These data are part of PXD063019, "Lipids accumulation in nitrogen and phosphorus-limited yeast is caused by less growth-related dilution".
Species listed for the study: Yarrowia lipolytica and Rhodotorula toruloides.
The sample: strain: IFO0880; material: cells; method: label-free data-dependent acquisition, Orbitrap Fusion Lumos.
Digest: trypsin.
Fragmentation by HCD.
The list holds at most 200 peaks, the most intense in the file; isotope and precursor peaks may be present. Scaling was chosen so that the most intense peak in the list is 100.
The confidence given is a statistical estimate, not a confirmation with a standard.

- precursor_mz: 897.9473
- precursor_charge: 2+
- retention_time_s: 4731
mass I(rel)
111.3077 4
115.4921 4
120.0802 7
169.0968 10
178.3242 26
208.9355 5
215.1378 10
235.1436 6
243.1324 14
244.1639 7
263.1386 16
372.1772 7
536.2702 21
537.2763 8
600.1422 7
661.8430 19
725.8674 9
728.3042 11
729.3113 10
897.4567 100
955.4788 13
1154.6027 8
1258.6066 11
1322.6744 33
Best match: LEETPAAQALAEYFNK
Reliability: 0.90
Alternative assignments: none close
Monoisotopic mass: 1793.8836 Da
Error: -2.0 ppm
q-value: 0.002
Precursor neutral mass: 1793.880 Da
Stretches of unproven order: L1-E2, P5-A6, A7-Q8, A9-K16
Ions assigned:
120.0802: immonium F
169.0968: PA internal
215.1378: a2
243.1324: b2
372.1772: b3
661.8430: y12(2+)
955.4788: y8
1154.6027: y10
1322.6744: y12